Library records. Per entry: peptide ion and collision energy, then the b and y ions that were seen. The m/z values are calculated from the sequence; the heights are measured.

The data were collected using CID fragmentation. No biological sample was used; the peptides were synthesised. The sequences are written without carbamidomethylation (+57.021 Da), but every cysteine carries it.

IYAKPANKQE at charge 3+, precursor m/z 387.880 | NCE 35
277.155=0.13[b2] 343.677=0.03[y6^2] 407.725=0.04[y7^2] 443.761=1.00[b8^2]
524.775=0.66[y9^2] 686.347=0.13[y6]

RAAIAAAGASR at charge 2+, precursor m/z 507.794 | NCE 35
175.119=0.27[y1] 228.146=0.07[b2] 262.151=0.04[y2] 277.674=0.04[b6^2]
299.183=0.09[b3] 313.193=0.11[b7^2] 333.188=0.07[y3] 341.703=0.15[b8^2]
377.222=0.04[b9^2] 390.210=0.11[y4] 412.267=0.11[b4] 420.738=0.05[b10^2]
461.247=0.16[y5] 483.304=0.29[b5] 532.284=0.24[y6] 554.341=0.38[b6]
603.321=0.45[y7] 625.378=0.40[b7] 682.399=0.44[b8] 716.405=0.24[y8]
753.437=0.62[b9] 787.442=0.55[y9] 840.469=0.51[b10] 858.479=1.00[y10]

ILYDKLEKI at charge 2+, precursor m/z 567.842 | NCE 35
227.175=0.26[b2] 260.197=0.11[y2] 389.239=0.08[y3] 390.239=0.04[b3]
438.247=0.04[b7^2] 454.758=0.46[y7^2] 502.324=0.51[y4] 505.266=0.10[b4]
511.300=0.81[y8^2] 630.419=0.15[y5] 633.361=0.05[b5] 745.445=0.21[y6]
746.445=0.10[b6] 875.487=0.27[b7] 908.509=1.00[y7] 1003.582=0.07[b8]
1021.593=0.11[y8]

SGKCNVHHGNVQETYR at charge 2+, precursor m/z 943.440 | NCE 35
338.182=0.03[y2] 433.186=0.03[b4] 439.230=0.18[y3] 547.229=0.05[b5]
552.265=0.05[y9^2] 568.273=0.13[y4] 595.778=0.02[b11^2] 620.794=0.05[y10^2]
646.298=0.17[b6] 659.807=0.03[b12^2] 696.331=0.20[y5] 783.357=0.53[b7]
795.400=0.12[y6] 807.366=0.27[y13^2] 856.384=0.05[b15^2] 871.413=0.20[y14^2]
899.924=0.12[y15^2] 909.442=0.12[y7] 920.416=0.47[b8] 966.464=0.87[y8]
977.437=0.03[b9] 1091.480=0.05[b10] 1103.523=1.00[y9] 1190.548=0.12[b11]
1240.582=0.58[y10] 1339.650=0.05[y11] 1447.650=0.03[b13]

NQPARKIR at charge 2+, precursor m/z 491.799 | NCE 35
175.119=0.68[y1] 243.109=0.32[b2] 288.203=0.14[y2] 322.222=0.09[y5^2]
370.748=1.00[y6^2] 404.743=0.09[b7^2] 411.199=0.09[b4] 416.298=0.27[y3]
434.777=0.36[y7^2] 567.300=0.14[b5] 572.399=0.05[y4] 643.436=0.05[y5]
695.395=0.23[b6] 740.489=0.45[y6] 808.479=0.86[b7]